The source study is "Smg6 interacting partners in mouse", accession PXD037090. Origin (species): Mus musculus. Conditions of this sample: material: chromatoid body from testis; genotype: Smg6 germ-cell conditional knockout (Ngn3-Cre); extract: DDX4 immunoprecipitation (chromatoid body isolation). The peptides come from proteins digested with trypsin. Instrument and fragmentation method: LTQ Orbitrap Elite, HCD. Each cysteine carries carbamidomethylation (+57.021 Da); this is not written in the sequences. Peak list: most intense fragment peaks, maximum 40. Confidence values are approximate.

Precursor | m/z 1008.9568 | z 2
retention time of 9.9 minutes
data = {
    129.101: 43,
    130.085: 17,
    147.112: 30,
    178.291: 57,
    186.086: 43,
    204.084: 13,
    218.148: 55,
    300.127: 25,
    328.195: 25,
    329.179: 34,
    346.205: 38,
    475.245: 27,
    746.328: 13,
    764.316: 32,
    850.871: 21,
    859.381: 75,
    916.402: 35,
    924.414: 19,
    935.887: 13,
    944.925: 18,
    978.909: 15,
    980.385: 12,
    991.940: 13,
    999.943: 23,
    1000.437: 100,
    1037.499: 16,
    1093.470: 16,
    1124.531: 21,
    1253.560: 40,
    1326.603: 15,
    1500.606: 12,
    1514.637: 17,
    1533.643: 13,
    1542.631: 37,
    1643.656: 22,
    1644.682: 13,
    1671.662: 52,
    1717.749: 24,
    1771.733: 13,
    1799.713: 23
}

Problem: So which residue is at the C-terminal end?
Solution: Lysine [K].

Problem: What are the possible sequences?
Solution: ANNPEQNRLSECEEQAK - 99%

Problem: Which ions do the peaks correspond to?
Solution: 129.101 = y1-H2O; 130.085 = y1-NH3; 147.112 = y1; 186.086 = b2; 218.148 = y2; 300.127 = b3; 328.195 = y3-H2O; 329.179 = y3-NH3; 346.205 = y3; 475.245 = y4; 746.328 = y12^2; 764.316 = y6; 850.871 = y14-NH3^2; 859.381 = y14^2; 916.402 = y15^2; 924.414 = b8; 935.887 = b16^2; 980.385 = y8; 999.943 = p-H2O^2; 1000.437 = p-NH3^2; 1037.499 = b9; 1093.470 = y9; 1124.531 = b10; 1253.560 = b11; 1514.637 = a13; 1542.631 = b13; 1671.662 = b14; 1717.749 = y14; 1771.733 = a15; 1799.713 = b15